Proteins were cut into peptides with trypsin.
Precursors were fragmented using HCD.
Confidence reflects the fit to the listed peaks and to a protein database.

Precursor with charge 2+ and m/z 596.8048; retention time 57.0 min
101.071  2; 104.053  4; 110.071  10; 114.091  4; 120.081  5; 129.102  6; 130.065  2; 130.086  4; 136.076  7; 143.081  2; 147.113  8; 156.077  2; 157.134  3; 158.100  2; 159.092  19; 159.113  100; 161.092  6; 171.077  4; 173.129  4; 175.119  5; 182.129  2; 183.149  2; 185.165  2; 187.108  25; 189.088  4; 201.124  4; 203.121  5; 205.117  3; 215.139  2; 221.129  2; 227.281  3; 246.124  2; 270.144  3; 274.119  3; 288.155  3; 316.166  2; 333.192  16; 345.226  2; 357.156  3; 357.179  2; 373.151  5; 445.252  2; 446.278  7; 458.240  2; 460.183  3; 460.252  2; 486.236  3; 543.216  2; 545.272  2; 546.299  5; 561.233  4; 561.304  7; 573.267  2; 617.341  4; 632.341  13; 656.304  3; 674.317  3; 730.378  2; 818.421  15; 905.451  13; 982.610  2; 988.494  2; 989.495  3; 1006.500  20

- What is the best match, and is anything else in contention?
  SVTSWADLWK (prob. 99%)

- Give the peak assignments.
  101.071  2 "unassigned"; 104.053  4 "unassigned"; 110.071  10 "unassigned"; 114.091  4 "unassigned"; 120.081  5 "unassigned"; 129.102  6 "y1-18"; 130.065  2 "unassigned"; 130.086  4 "y1-17"; 136.076  7 "unassigned"; 143.081  2 "unassigned"; 147.113  8 "y1"; 156.077  2 "unassigned"; 157.134  3 "unassigned"; 158.100  2 "unassigned"; 159.092  19 "imm W"; 159.113  100 "a2"; 161.092  6 "int(TS-28)"; 171.077  4 "int(TS-18)"; 173.129  4 "int(VT-28)"; 175.119  5 "unassigned"; 182.129  2 "unassigned"; 183.149  2 "unassigned"; 185.165  2 "unassigned"; 187.108  25 "b2"; 189.088  4 "int(TS)"; 201.124  4 "int(VT)"; 203.121  5 "unassigned"; 205.117  3 "unassigned"; 215.139  2 "unassigned"; 221.129  2 "unassigned"; 227.281  3 "unassigned"; 246.124  2 "int(SW-28)"; 270.144  3 "b3-18"; 274.119  3 "int(SW)"; 288.155  3 "b3"; 316.166  2 "y2-17"; 333.192  16 "y2"; 345.226  2 "unassigned"; 357.156  3 "unassigned"; 357.179  2 "b4-18"; 373.151  5 "int(WAD)"; 445.252  2 "unassigned"; 446.278  7 "y3"; 458.240  2 "unassigned"; 460.183  3 "int(SWAD)"; 460.252  2 "unassigned"; 486.236  3 "int(WADL)"; 543.216  2 "unassigned"; 545.272  2 "unassigned"; 546.299  5 "unassigned"; 561.233  4 "unassigned"; 561.304  7 "y4"; 573.267  2 "unassigned"; 617.341  4 "unassigned"; 632.341  13 "y5"; 656.304  3 "unassigned"; 674.317  3 "unassigned"; 730.378  2 "unassigned"; 818.421  15 "y6"; 905.451  13 "y7"; 982.610  2 "unassigned"; 988.494  2 "y8-18"; 989.495  3 "unassigned"; 1006.500  20 "y8"